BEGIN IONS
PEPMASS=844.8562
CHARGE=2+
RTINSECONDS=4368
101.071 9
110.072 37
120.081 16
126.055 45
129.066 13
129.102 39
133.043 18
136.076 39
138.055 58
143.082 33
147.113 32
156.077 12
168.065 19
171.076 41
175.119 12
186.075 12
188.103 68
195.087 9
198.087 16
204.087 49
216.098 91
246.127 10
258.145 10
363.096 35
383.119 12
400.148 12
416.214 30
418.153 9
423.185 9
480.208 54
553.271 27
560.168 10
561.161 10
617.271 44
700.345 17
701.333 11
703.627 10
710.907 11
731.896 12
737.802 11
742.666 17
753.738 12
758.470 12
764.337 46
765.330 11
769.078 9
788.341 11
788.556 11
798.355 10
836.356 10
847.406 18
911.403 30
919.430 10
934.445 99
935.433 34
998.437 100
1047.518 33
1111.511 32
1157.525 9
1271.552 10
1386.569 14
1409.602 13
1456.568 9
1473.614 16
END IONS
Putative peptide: NTSDC[Carbamidomethyl]ISFFHGM[Oxidation]EK (prob. 0.99)
Calculated mass: 1687.6970 Da; Precursor mass error: +0.5 ppm; Bonds covered: 11 of 13; From protein: Tektin-5 (TEKT5, Q96M29); Order taken from the database: N1-T2, M12-E13
Fragment assignments:
147.113	y1
423.185	y3
480.208	y4
617.271	y5
764.337	y6
911.403	y7
998.437	y8
1111.511	y9
1271.552	y10
1386.569	y11
1473.614	y12
216.098	b2
418.153	b4
129.102	y1-H2O
258.145	y2-H2O
416.214	y4-CH4SO
553.271	y5-CH4SO
847.406	y7-CH4SO
934.445	y8-CH4SO
1047.518	y9-CH4SO
1409.602	y12-CH4SO
1456.568	y12-NH3
198.087	b2-H2O
400.148	b4-H2O
560.168	b5-H2O
561.161	b5-NH3
188.103	a2
195.087	internal HG
363.096	internal SDC[Carbamidomethyl]
110.072	immonium H
120.081	immonium F
133.043	immonium C(cam)

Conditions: Material from Homo sapiens was analysed. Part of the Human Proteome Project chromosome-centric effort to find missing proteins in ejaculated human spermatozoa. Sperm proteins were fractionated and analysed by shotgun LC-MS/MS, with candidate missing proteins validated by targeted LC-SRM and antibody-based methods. Conditions of this sample: material: ejaculated spermatozoa. enzyme=trypsin. Note that fragmentation was by HCD.